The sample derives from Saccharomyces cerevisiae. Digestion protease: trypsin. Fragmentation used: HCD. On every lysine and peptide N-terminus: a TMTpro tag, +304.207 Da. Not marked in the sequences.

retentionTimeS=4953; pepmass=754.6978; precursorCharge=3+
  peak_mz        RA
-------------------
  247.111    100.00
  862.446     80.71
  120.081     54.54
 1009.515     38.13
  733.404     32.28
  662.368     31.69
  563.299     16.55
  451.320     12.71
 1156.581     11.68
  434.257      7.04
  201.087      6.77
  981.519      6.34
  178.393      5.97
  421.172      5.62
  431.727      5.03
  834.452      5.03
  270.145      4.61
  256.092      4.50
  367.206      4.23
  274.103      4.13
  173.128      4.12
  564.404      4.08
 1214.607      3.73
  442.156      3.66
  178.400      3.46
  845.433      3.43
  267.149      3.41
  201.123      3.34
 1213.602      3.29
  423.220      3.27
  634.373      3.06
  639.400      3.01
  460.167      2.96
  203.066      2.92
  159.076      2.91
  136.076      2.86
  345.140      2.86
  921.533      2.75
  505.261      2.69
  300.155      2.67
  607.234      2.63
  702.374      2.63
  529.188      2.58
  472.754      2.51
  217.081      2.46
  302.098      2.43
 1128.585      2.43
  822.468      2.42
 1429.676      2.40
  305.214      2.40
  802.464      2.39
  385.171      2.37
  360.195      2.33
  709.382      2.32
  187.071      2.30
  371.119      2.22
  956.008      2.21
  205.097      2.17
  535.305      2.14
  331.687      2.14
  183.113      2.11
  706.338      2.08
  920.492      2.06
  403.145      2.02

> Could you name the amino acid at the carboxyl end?
Methionine, written M.

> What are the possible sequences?
EEVAEFFGTDADSISLPM, probability 0.99

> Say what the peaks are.
120.081 [F immonium], 159.076 [internal GT], 173.128 [internal SI-28], 183.113 [internal SI-18], 187.071 [internal DA], 201.087 [internal AE], 201.123 [internal SI], 203.066 [internal DS], 205.097 [internal FG], 217.081 [internal TD], 247.111 [y2], 256.092 [internal GTD-18], 274.103 [internal GTD], 300.155 [internal EVA], 302.098 [internal DAD], 305.214 [intact tag], 345.140 [internal GTDA], 360.195 [y3], 403.145 [internal TDAD], 421.172 [internal FGTD], 434.257 [b1], 535.305 [a2], 563.299 [b2], 634.373 [a3], 662.368 [b3], 733.404 [b4], 834.452 [a5], 862.446 [b5], 981.519 [a6], 1009.515 [b6], 1128.585 [a7], 1156.581 [b7], 1213.602 [b8], 1214.607 [b8+i], 1429.676 [b10]

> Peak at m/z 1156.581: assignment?
The m/z 1156.581 peak is b7, meaning the first 7 residues (EEVAEFF), charge 1+.

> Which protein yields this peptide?
Single-stranded nucleic acid-binding protein (SBP1, P10080), residues 200 to 217.

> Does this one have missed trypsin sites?
No.